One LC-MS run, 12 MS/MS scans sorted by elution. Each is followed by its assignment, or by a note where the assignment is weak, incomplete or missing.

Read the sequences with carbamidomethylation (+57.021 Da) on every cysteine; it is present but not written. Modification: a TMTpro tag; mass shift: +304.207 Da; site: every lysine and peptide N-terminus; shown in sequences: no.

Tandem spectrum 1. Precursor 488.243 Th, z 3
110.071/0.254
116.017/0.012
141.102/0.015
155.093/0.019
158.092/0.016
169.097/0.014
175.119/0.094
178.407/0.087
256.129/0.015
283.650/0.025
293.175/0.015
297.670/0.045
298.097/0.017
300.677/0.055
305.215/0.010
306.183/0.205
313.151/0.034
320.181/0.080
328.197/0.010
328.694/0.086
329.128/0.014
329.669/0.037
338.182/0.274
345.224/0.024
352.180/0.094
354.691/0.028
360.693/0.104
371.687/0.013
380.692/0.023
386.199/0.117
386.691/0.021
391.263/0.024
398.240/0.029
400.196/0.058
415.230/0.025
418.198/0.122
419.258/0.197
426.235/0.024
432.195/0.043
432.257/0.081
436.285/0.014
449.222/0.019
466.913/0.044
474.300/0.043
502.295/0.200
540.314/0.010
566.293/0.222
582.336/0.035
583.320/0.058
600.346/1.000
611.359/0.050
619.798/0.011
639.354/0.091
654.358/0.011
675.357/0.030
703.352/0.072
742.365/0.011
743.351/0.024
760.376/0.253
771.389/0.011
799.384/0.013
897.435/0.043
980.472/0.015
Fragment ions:
110.071,imm H
141.102,internal PA-CO
158.092,y1-NH3+
169.097,internal PA
175.119,y1+
256.129,internal PAS
298.097,internal HC
300.677,y6++
305.215,whole tag
313.151,internal PASG
328.197,y3-NH3+
329.128,internal CPA
345.224,y3+
352.180,b3++
371.687,y7-H2O++
380.692,y7++
391.263,a1+
415.230,y4-NH3+
419.258,b1+
426.235,internal PASGI
432.195,b4++
432.257,y4+
449.222,y8++
466.913,prec-CH4SO+++
502.295,b2-CH4SO+
566.293,b2+
582.336,y6-H2O+
583.320,y6-NH3+
600.346,y6+
639.354,b3-CH4SO+
675.357,a3+
703.352,b3+
742.365,y7-H2O+
743.351,y7-NH3+
760.376,y7+
799.384,b4-CH4SO+
897.435,y8+
980.472,y9-CH4SO+
Peptide matches: {"NM(+15.99)HCPASGIR": "fairly high"}
Mods: oxidation on M2
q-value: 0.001
Taxon: Homo sapiens

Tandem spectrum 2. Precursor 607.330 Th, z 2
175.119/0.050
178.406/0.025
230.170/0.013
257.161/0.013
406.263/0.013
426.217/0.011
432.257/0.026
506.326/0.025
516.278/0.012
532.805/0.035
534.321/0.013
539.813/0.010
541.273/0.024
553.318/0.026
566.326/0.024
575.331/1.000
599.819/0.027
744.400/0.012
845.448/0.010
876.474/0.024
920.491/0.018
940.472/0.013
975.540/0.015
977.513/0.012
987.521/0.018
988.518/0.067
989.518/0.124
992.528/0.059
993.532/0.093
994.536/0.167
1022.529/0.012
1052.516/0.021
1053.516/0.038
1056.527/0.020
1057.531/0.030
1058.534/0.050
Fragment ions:
175.119,y1+
257.161,y2-NH3+
406.263,b1+
432.257,y4+
506.326,a2+
516.278,y5-NH3+
534.321,b2+
575.331,prec-CH4SO++
744.400,y7-CH4SO+
876.474,b6-CH4SO+
940.472,b6+
975.540,b7-CH4SO+
Peptide matches: {"TQM(+15.99)TSAVR": "fairly high"}
Mods: oxidation on M3
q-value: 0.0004
Taxon: Homo sapiens

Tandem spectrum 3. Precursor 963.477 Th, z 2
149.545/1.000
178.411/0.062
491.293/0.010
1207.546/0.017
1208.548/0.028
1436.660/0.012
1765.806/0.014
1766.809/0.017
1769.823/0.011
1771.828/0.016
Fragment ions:
491.293,b1+
1207.546,y12+
Peptide matches: {"WIDGSAGGISNCTQR": "low"}

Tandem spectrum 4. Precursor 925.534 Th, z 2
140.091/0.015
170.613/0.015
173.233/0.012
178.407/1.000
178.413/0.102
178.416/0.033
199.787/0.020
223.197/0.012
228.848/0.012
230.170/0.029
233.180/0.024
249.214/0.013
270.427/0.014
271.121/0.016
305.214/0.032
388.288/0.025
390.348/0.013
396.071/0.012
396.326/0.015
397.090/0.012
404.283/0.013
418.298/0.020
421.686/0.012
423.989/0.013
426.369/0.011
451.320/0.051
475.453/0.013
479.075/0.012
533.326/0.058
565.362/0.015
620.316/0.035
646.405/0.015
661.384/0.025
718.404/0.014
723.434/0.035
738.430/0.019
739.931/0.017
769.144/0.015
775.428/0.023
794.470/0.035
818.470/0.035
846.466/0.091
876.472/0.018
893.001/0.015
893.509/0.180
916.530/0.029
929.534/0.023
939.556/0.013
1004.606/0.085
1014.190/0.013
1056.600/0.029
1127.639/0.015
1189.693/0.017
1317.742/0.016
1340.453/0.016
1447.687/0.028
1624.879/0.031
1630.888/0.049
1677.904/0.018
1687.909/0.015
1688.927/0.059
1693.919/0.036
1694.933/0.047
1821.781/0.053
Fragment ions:
305.214,whole tag
418.298,b1+
451.320,y1+
533.326,b2+
565.362,y2+
661.384,b3+
718.404,b4+
723.434,y4+
775.428,b5+
794.470,y5+
818.470,a6+
846.466,b6+
916.530,prec-H2O++
1004.606,y7+
1056.600,b8+
1127.639,b9+
1189.693,y10+
1317.742,y11+
Peptide matches: {"LDQGGAPLAGTNK": "high"}
Mods: only the fixed ones
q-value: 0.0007
Taxon: Homo sapiens

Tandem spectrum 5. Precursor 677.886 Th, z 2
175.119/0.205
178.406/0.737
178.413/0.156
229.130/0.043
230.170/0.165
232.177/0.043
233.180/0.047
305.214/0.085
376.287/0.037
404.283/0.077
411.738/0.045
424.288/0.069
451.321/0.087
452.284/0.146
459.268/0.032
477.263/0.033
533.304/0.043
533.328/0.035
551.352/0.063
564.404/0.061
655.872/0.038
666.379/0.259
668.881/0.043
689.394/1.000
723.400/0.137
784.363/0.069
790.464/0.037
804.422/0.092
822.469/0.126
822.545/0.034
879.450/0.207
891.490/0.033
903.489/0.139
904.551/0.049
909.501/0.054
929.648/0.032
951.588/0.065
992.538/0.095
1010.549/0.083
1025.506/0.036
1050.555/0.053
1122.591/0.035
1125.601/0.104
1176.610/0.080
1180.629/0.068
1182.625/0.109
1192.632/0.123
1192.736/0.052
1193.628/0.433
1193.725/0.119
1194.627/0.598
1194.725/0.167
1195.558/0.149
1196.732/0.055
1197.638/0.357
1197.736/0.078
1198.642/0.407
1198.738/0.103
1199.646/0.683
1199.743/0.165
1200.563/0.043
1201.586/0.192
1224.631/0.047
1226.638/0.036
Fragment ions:
175.119,y1+
229.130,y2-NH3+
305.214,whole tag
424.288,a1+
452.284,b1+
533.304,y5+
551.352,b2+
666.379,b3+
668.881,prec-H2O++
689.394,y7+
723.400,b4+
804.422,y8+
822.469,b5+
891.490,b6-H2O+
903.489,y9+
909.501,b6+
992.538,b7-H2O+
1010.549,b7+
Peptide matches: {"FVDGVSTVAR": "high"}
Mods: only the fixed ones
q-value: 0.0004
Taxon: Homo sapiens

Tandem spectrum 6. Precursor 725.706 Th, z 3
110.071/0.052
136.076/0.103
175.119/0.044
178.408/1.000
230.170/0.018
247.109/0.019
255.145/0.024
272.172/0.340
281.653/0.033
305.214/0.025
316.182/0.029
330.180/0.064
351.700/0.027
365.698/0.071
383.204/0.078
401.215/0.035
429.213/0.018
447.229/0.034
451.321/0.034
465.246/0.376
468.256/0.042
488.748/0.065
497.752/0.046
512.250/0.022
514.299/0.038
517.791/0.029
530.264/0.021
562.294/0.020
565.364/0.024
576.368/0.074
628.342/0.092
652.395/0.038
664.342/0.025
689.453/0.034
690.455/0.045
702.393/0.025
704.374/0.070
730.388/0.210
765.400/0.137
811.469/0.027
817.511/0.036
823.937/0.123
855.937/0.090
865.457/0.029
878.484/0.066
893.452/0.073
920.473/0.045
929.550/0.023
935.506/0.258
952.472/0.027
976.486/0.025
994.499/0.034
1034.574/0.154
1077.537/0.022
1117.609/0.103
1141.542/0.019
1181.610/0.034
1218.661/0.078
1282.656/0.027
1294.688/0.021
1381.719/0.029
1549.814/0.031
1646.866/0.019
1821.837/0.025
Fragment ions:
110.071,imm H
136.076,imm Y
175.119,y1+
247.109,internal M(+15.99)V
255.145,y2-NH3+
272.172,y2+
305.214,whole tag
383.204,y6++
401.215,y3+
429.213,internal PPAY
465.246,b1+
468.256,y8++
514.299,y4+
517.791,y9++
530.264,internal PPAYT
562.294,b2+
628.342,y5+
702.393,a4+
704.374,prec-CH4SO+++
730.388,b4+
765.400,y6+
823.937,y15-CH4SO++
855.937,y15++
865.457,a5+
878.484,y7+
893.452,b5+
935.506,y8+
952.472,b14++
976.486,b6-H2O+
994.499,b6+
1034.574,y9+
1077.537,b7-CH4SO+
1117.609,y10-CH4SO+
1141.542,b7+
1181.610,y10+
1218.661,y11-CH4SO+
1282.656,y11+
1381.719,y12-CH4SO+
1549.814,y14-CH4SO+
1646.866,y15-CH4SO+
Peptide matches: {"CPPAYTM(+15.99)VGLHNLEPR": "high"}
Mods: oxidation on M7
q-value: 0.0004
Taxon: Homo sapiens

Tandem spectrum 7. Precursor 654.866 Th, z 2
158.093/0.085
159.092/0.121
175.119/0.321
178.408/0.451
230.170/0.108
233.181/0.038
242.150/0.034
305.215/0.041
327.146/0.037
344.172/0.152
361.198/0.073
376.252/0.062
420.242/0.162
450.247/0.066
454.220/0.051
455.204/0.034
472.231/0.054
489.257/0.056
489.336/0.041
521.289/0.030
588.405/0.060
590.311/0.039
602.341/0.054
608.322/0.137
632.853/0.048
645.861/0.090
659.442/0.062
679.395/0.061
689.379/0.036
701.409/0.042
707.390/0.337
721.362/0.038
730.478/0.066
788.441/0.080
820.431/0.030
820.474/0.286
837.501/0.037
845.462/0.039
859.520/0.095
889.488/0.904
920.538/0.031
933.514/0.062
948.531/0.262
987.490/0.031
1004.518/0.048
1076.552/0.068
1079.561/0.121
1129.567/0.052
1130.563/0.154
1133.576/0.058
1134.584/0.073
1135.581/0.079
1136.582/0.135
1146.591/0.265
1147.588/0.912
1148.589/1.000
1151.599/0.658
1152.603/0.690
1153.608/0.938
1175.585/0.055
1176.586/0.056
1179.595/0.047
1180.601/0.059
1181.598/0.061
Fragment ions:
158.093,y1-NH3+
159.092,imm W
175.119,y1+
305.215,whole tag
344.172,y2-NH3+
361.198,y2+
420.242,b1+
472.231,y3-NH3+
489.257,y3+
521.289,b2+
590.311,b3-H2O+
602.341,y4+
608.322,b3+
645.861,prec-H2O++
679.395,a4+
689.379,b4-H2O+
701.409,y5+
707.390,b4+
788.441,y6+
820.474,b5+
889.488,y7+
920.538,a6+
948.531,b6+
Peptide matches: {"DTSVLQWR": "high"}
Mods: only the fixed ones
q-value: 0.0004
Taxon: Homo sapiens

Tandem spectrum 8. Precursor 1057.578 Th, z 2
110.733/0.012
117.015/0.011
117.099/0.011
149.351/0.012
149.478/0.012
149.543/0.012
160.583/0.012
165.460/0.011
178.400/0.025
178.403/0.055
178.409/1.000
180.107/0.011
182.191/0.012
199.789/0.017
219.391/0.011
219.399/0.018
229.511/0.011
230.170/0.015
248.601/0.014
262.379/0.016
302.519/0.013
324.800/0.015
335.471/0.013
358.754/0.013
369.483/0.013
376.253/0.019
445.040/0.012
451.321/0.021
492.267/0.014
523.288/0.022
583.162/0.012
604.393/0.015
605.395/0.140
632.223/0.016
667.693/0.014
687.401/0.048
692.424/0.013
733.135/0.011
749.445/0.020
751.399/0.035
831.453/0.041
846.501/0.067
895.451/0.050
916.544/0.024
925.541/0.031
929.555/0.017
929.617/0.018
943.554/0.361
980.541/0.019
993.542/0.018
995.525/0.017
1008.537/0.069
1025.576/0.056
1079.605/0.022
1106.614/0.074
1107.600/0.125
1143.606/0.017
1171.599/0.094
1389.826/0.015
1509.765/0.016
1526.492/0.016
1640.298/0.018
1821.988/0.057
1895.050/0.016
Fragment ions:
376.253,b1+
451.321,y1+
523.288,b2+
605.395,y3+
687.401,b4-CH4SO+
692.424,y4+
749.445,y5+
751.399,b4+
831.453,b6-CH4SO+
846.501,y6+
895.451,b6+
925.541,y7-H2O+
943.554,y7+
980.541,a7+
1008.537,b7+
1025.576,prec-CH4SO++
1106.614,y8+
1107.600,b8-CH4SO+
1143.606,a8+
1171.599,b8+
1509.765,b12+
Peptide matches: {"AM(+15.99)LDSGIYPPGSPGK": "high"}
Mods: oxidation on M2
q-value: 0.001
Taxon: Homo sapiens

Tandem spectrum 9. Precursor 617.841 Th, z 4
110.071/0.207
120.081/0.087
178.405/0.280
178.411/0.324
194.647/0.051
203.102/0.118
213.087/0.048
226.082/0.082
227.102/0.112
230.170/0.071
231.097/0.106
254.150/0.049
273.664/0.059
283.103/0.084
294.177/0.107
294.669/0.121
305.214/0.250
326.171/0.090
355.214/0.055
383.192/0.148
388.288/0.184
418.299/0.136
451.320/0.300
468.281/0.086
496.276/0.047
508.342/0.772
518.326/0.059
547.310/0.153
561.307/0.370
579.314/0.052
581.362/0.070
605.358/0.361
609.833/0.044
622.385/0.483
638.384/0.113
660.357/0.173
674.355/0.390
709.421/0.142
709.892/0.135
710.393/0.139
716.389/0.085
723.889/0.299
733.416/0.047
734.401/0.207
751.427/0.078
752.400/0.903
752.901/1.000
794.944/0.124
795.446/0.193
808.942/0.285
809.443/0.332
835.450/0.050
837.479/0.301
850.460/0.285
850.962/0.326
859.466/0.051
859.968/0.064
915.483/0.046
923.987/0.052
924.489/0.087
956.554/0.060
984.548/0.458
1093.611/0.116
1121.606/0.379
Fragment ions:
110.071,imm H
120.081,imm F
203.102,internal TE-CO
213.087,internal TE-H2O
227.102,internal PE
231.097,internal TE
305.214,whole tag
326.171,internal PEV
383.192,internal PEVG
418.299,b1+
451.320,y1+
496.276,internal PEVGL
508.342,y2+
561.307,b7++
581.362,b2+
605.358,y3-NH3+
609.833,b8++
622.385,y3+
638.384,b3+
674.355,b9++
709.421,b4+
723.889,b10++
733.416,y4-H2O+
734.401,y4-NH3+
751.427,y4+
752.400,b11++
752.901,b11++ iso1
808.942,b12++
809.443,b12++ iso1
835.450,y5-NH3+
837.479,b5+
850.460,b13-H2O++
850.962,b13-H2O++ iso1
859.466,b13++
859.968,b13++ iso1
923.987,b14++
924.489,b14++ iso1
956.554,a6+
984.548,b6+
1093.611,a7+
1121.606,b7+
Peptide matches: {"LYGAQFHPEVGLTENGK": "high"}
Mods: only the fixed ones
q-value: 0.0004
Taxon: Homo sapiens

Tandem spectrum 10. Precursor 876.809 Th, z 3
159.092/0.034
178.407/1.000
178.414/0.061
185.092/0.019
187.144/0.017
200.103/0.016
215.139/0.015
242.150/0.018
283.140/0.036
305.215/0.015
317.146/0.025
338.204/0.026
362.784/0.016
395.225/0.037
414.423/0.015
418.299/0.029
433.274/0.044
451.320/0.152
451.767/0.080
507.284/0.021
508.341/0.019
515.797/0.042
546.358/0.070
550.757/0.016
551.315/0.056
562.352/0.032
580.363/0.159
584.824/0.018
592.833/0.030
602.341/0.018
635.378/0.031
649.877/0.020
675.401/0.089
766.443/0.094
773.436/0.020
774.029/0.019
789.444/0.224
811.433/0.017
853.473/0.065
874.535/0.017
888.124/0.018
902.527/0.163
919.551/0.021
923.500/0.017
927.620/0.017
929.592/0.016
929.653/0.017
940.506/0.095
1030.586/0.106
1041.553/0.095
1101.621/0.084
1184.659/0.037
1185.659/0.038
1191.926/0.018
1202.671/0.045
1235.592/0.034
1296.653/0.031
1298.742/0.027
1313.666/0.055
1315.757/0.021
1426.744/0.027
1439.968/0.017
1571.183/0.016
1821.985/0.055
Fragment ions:
159.092,imm W
187.144,internal TL-CO
200.103,internal QA
215.139,internal TL
242.150,internal LQ
305.215,whole tag
317.146,internal SQT
433.274,b1+
451.320,y1+
546.358,b2+
562.352,y2-H2O+
580.363,y2+
675.401,b3+
766.443,y3+
789.444,b4+
853.473,y4+
874.535,a5+
902.527,b5+
940.506,y5+
1030.586,b6+
1041.553,y6+
1101.621,b7+
1184.659,b8-H2O+
1185.659,b8-H2O+ iso1
1202.671,b8+
1313.666,y9+
1315.757,b9+
1426.744,y10+
Peptide matches: {"QIENLQATLGSQTSSWEK": "high"}
Mods: only the fixed ones
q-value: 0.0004
Taxon: Homo sapiens

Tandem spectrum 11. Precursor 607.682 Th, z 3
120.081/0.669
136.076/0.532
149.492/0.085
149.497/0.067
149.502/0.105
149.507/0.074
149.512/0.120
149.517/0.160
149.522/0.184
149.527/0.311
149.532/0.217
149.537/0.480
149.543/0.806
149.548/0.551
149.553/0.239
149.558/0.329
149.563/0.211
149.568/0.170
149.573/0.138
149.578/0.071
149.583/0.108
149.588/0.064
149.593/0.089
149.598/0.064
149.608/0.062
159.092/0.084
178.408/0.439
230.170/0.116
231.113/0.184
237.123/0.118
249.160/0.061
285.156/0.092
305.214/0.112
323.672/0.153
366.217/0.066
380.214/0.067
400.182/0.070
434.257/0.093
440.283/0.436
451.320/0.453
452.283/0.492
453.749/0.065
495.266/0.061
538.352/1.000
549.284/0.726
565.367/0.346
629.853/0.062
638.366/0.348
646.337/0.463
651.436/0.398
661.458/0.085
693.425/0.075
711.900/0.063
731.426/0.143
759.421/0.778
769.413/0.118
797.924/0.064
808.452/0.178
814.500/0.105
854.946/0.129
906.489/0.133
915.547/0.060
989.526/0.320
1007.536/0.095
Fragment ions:
120.081,imm F
136.076,imm Y
305.214,whole tag
434.257,b1+
451.320,y1+
538.352,y2+
549.284,b2+
646.337,b3+
651.436,y3+
731.426,a4+
759.421,b4+
814.500,y4+
906.489,b5+
915.547,y5+
989.526,b6-H2O+
1007.536,b6+
Peptide matches: {"EDPIFTYLSK": "high"}
Mods: only the fixed ones
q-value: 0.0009
Taxon: Homo sapiens

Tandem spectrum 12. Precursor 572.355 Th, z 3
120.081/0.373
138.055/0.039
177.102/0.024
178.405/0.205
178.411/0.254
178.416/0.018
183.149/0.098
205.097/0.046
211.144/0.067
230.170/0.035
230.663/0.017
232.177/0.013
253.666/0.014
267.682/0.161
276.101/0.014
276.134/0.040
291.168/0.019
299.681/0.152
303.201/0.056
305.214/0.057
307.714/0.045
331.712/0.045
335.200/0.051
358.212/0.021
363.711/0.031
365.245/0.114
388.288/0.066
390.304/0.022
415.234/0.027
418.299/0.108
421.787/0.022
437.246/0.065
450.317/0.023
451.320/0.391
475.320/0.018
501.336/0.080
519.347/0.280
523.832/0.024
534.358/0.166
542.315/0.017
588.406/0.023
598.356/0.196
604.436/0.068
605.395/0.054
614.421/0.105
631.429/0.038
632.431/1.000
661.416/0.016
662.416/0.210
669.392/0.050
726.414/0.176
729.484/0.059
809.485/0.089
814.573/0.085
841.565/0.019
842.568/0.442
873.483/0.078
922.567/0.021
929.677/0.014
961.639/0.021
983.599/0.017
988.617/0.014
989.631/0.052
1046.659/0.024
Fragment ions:
120.081,imm F
177.102,internal FG-CO
183.149,internal LP-CO
205.097,internal FG
211.144,internal LP
267.682,y2-CH4SO++
276.101,internal GAM(+15.99)
276.134,internal FGA
291.168,y2-NH3++
299.681,y2++
303.201,y3-CH4SO++
305.214,whole tag
331.712,y4-CH4SO++
335.200,y3++
358.212,internal PLF
363.711,y4++
390.304,a1+
415.234,internal PLFG
418.299,b1+
437.246,y5++
451.320,y1+
501.336,b2-H2O+
519.347,b2+
534.358,y2-CH4SO+
542.315,y7++
598.356,y2+
604.436,a3+
605.395,y3-CH4SO+
614.421,b3-H2O+
632.431,b3+
662.416,y4-CH4SO+
669.392,y3+
726.414,y4+
729.484,b4+
809.485,y5-CH4SO+
814.573,a5+
842.568,b5+
873.483,y5+
922.567,y6-CH4SO+
961.639,a6+
989.631,b6+
1046.659,b7+
Peptide matches: {"LTLPLFGAM(+15.99)K": "high"}
Mods: oxidation on M9
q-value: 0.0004
Taxon: Homo sapiens

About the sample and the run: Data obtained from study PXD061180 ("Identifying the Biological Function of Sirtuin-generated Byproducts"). Sample species: Homo sapiens. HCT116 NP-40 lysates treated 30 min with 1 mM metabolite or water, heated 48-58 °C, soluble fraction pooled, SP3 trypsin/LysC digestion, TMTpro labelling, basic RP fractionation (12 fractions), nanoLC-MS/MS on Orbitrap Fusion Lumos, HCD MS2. Recorded for this sample: strain: HCT116; material: cell lysate; extract: soluble fraction after 48-58 °C heat gradient; multiplexed treatments: water control, O-acetyl-ADP-ribose, ADP-ribose, nicotinamide, NAD, AMP (1 mM each). Proteins were proteolysed with trypsin. The peptide ions were fragmented by HCD; the mass spectrometer was Orbitrap Fusion Lumos.